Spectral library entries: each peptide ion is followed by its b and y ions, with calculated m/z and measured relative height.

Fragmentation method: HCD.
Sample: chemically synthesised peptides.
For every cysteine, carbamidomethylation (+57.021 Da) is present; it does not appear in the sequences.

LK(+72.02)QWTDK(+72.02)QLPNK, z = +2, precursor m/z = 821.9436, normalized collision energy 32
147.113|19.4 [y1]
261.156|6.0 [y2]
314.207|70.3 [b2]
358.208|100.0 [y3]
442.266|36.2 [b3]
471.293|27.2 [y4]
599.351|16.2 [y5]
628.345|9.3 [b4]
729.393|1.6 [b5]
765.402|2.4 [y11^2+]
799.467|11.2 [y6]
844.420|5.6 [b6]
914.494|6.3 [y7]
1015.542|25.3 [y8]
1044.536|2.5 [b7]
1172.595|2.2 [b8]
1201.621|32.9 [y9]
1285.679|2.4 [b9]
1329.680|15.7 [y10]

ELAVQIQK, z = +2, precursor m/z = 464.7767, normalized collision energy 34
147.113|39.2 [y1]
243.134|27.1 [b2]
275.171|55.8 [y2]
308.195|5.5 [y5^2+]
314.171|9.0 [b3]
343.713|1.2 [y6^2+]
388.255|61.8 [y3]
516.314|74.5 [y4]
615.382|58.5 [y5]
686.420|100.0 [y6]
799.504|3.6 [y7]

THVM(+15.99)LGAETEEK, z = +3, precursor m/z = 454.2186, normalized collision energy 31
147.113|100.0 [y1]
203.103|16.4 [y3^2+]
239.114|16.1 [b2]
243.112|1.8 [b4^2+]
253.626|4.0 [y4^2+]
276.155|12.2 [y2]
299.655|4.4 [b5^2+]
328.165|24.5 [b6^2+]
338.182|34.2 [b3]
353.666|8.5 [y6^2+]
363.684|2.0 [b7^2+]
405.198|4.0 [y3]
428.205|1.7 [b8^2+]
485.218|73.2 [b4]
506.246|15.5 [y4]
598.302|13.6 [b5]
630.300|11.3 [y11^2+]
635.288|44.8 [y5]
655.323|5.6 [b6]
706.325|21.9 [y6]
763.347|10.7 [y7]

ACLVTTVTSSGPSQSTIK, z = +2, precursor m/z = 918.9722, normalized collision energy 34
147.113|10.8 [y1]
232.075|96.6 [b2]
260.197|3.7 [y2]
345.159|69.3 [b3]
361.245|8.6 [y3]
444.228|15.2 [b4]
448.277|18.2 [y4]
545.275|4.2 [b5]
576.335|7.8 [y5]
760.420|26.2 [y7]
817.441|38.6 [y8]
904.473|29.8 [y9]
991.505|43.1 [y10]
1092.553|100.0 [y11]
1191.622|40.4 [y12]
1292.669|35.3 [y13]
1393.717|59.4 [y14]
1492.785|14.9 [y15]

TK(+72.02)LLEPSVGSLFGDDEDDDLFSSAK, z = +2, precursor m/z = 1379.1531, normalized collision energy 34
147.113|14.1 [y1]
218.150|8.2 [y2]
302.171|95.5 [b2]
392.214|10.4 [y4]
415.255|100.0 [b3]
528.339|17.8 [b4]
539.282|10.8 [y5]
652.366|21.6 [y6]
841.467|12.3 [b7]

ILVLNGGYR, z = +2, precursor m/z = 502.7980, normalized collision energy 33
175.119|22.3 [y1]
227.175|52.4 [b2]
326.244|8.4 [b3]
340.180|2.4 [y6^2+]
395.204|3.0 [y3]
452.225|10.8 [y4]
566.268|37.3 [y5]
679.352|58.7 [y6]
778.421|100.0 [y7]
891.505|23.4 [y8]

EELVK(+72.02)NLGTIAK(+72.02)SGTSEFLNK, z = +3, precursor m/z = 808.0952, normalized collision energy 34
147.113|25.0 [y1]
259.092|30.7 [b2]
261.156|49.4 [y2]
261.158|49.4 [y4^2+]
372.177|32.3 [b3]
374.240|19.7 [y3]
471.245|10.8 [b4]
521.308|30.4 [y4]
528.782|4.4 [b9^2+]
591.804|5.5 [y10^2+]
650.351|14.1 [y5]
671.361|9.6 [b5]
737.383|17.6 [y6]
785.404|12.7 [b6]
838.430|16.7 [y7]
895.452|61.6 [y8]
955.509|5.0 [b8]
982.484|100.0 [y9]
1056.557|9.2 [b9]
1182.600|37.1 [y10]
1240.678|3.9 [b11]
1253.637|28.1 [y11]
1366.721|4.6 [y12]

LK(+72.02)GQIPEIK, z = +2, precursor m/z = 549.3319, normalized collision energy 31
147.113|30.5 [y1]
260.197|26.6 [y2]
314.207|37.5 [b2]
371.229|7.9 [b3]
389.239|2.0 [y3]
419.737|0.6 [b7^2+]
486.292|87.0 [y4]
492.790|21.4 [y8^2+]
499.287|21.6 [b4]
599.376|15.8 [y5]
612.372|6.7 [b5]
709.424|2.7 [b6]
727.435|6.8 [y6]
784.456|100.0 [y7]
838.467|6.9 [b7]
951.551|0.9 [b8]
984.572|14.9 [y8]

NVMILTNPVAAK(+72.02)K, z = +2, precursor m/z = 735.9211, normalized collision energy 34
147.113|10.7 [y1]
214.119|100.0 [b2]
343.216|1.1 [y6^2+]
345.159|93.2 [b3]
347.229|30.3 [y2]
400.237|2.0 [y7^2+]
418.266|29.0 [y3]
458.243|20.7 [b4]
489.303|37.8 [y4]
507.303|1.1 [y9^2+]
571.327|4.3 [b5]
588.372|4.0 [y5]
672.375|2.6 [b6]
685.424|79.4 [y6]
799.467|33.5 [y7]
900.515|59.0 [y8]
1013.599|73.1 [y9]
1126.683|38.5 [y10]
1257.724|36.4 [y11]